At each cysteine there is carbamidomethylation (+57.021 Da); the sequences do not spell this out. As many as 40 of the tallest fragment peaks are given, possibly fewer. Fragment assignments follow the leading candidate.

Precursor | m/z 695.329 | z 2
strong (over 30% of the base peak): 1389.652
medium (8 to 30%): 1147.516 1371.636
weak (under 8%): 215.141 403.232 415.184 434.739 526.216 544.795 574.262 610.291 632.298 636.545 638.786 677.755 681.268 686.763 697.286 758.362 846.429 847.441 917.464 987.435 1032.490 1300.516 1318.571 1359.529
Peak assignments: y3 +QQK at 403.232 | y5 +DN at 632.298 | y6 +K[hydroxyisobutyryl] at 846.429 | y7 +A at 917.464 | y8 +D at 1032.490 | y9 +D at 1147.516 | y9^2 at 574.262 | y10^2 +E at 638.786 | b6 at 758.362 | b8 +DN at 987.435 | b5-H2O at 526.216 | a2 at 215.141 | precursor at 1389.652
Best hit: LEDDAK[hydroxyisobutyryl]DNQQK - 90%
Modified residues: hydroxyisobutyrylation on K6; Chemical formula: C56H92N16O25; Bonds covered: 7 of 10; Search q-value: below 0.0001; From protein: Cytoplasmic dynein 1 heavy chain 1 (Dync1h1, Q9JHU4); Organism: Mus musculus; Order not shown by the fragments: D7-N8, Q9-K11

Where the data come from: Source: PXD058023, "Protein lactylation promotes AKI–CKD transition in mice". The sample under study is from Mus musculus. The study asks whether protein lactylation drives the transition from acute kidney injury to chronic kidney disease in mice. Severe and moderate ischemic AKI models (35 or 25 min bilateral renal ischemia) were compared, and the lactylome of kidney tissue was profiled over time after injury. Enzymatic digestion was performed using trypsin. Analysis was carried out on timsTOF Pro. Charge deconvolution was applied to those fragments whose charge was readable.